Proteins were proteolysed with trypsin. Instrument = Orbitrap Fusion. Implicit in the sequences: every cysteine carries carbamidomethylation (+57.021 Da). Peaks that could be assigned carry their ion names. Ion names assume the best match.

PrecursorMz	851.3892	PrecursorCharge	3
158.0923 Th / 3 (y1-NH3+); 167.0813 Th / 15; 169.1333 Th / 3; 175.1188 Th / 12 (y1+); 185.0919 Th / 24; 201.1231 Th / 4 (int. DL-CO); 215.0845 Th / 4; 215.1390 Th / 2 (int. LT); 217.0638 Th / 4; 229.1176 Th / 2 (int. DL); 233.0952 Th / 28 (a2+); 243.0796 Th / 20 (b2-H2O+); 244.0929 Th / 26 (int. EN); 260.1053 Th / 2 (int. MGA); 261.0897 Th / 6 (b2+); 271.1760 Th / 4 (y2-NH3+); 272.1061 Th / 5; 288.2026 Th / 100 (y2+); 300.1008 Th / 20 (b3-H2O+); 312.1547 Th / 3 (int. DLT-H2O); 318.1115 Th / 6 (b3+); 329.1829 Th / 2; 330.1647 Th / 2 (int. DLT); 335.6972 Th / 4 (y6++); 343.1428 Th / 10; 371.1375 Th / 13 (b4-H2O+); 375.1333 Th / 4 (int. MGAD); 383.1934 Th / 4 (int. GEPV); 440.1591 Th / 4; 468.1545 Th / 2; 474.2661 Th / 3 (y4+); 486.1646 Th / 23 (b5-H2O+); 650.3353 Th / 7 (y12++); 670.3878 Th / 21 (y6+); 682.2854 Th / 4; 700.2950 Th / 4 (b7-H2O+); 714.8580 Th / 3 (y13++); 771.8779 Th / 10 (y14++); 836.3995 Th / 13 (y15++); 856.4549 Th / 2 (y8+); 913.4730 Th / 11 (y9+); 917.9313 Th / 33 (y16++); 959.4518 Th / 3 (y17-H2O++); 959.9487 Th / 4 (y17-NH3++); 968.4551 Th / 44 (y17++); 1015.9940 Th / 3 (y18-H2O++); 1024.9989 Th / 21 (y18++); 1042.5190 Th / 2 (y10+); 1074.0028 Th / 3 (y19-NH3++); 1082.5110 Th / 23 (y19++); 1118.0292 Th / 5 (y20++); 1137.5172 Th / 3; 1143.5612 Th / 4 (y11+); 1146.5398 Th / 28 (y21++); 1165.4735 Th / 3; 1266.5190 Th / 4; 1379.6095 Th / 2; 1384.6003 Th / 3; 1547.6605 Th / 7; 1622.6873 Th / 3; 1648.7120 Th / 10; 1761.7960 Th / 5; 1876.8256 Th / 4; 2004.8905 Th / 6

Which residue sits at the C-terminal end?
Arginine (R).

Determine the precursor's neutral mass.
2551.146 Da, obtained as 3 × (m/z − 1.00728).

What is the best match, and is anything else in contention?
EMGADLTYENERTEGGEPVADLR, probability 99%